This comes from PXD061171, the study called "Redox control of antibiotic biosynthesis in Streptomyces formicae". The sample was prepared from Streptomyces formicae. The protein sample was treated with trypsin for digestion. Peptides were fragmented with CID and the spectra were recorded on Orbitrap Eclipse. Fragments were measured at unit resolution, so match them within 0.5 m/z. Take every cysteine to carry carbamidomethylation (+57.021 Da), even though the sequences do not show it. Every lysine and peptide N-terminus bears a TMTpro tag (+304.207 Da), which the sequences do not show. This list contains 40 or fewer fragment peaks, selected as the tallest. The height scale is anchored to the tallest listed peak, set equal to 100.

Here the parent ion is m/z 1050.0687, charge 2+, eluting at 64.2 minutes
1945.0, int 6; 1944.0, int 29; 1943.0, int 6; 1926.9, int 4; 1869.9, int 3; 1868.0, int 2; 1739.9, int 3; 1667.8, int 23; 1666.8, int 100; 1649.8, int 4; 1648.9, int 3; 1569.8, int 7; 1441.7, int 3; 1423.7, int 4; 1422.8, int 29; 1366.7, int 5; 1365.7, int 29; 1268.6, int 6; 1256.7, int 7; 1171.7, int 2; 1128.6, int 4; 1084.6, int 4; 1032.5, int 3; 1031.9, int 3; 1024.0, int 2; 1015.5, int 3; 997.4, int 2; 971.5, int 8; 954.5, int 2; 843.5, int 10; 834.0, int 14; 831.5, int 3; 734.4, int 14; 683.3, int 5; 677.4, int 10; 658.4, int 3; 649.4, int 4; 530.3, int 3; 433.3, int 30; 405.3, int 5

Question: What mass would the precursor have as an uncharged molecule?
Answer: Take the m/z, subtract 1.00728, multiply what remains by 2, and you get 2098.123 Da.

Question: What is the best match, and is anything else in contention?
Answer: QPFGPPSIQGQQGIQGR
Posterior probability: 99%

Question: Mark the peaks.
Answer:
405.3	a1
433.3	b1
649.4	a3
658.4	y6
677.4	b3
683.3	y13²⁺
734.4	b4
831.5	b5
834.0	y16²⁺
843.5	y8
954.5	y9-NH3
971.5	y9
997.4	b7-H2O
1015.5	b7
1084.6	y10
1128.6	b8
1171.7	y11
1256.7	b9
1268.6	y12
1365.7	y13
1366.7	y13+i
1422.8	y14
1441.7	b11
1648.9	y16-H2O
1649.8	y16-NH3
1666.8	y16
1667.8	y16+i
1739.9	b14
1868.0	b15

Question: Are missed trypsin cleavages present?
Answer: Missed sites: 0.

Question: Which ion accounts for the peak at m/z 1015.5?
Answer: The peak at m/z 1015.5 is assigned to b7, which represents the first 7 residues (QPFGPPS), charge 1+.